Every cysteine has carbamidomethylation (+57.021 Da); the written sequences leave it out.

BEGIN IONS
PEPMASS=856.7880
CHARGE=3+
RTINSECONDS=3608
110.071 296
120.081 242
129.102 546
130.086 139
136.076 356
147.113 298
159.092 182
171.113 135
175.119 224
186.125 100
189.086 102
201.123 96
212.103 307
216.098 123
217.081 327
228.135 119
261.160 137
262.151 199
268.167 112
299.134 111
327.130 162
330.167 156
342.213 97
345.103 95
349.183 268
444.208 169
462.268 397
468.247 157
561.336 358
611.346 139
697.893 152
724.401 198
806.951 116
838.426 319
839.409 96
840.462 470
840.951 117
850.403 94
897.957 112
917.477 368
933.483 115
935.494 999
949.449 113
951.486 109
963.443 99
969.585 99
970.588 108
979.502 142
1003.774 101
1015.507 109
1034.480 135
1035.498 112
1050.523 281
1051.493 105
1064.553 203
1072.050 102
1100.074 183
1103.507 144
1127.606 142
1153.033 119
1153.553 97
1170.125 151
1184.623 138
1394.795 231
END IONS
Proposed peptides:
1. LGAGAAGLYDPSTPLGPLPYPERQK (very likely)
PTMs: none
Formula: C117H182N30O35
Monoisotopic mass: 2567.3384 Da
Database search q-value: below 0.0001
Organism: Mus musculus
Neutral mass: 2567.342 Da
Assigned peaks: 147.113 -> y1, 917.477 -> y7, 1127.606 -> y9, 1184.623 -> y10, 1394.795 -> y12, 697.893 -> y12^2, 840.462 -> y15^2, 897.957 -> y16^2, 979.502 -> y17^2, 1064.553 -> y19^2, 1100.074 -> y20^2, 171.113 -> b2, 611.346 -> b8, 129.102 -> y1-H2O, 130.086 -> y1-NH3, 268.167 -> PLG internal, 136.076 -> imm. Y

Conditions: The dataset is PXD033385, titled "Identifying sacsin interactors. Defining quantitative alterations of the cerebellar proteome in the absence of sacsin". The study's record names Homo sapiens and Mus musculus. Conditions of this sample: strain: C57BL/6; material: cerebellum; genotype: wild type; extract: whole tissue lysate (8 M urea); method: Orbitrap Exploris 480. Digestion enzyme: trypsin. Acquired with HCD fragmentation.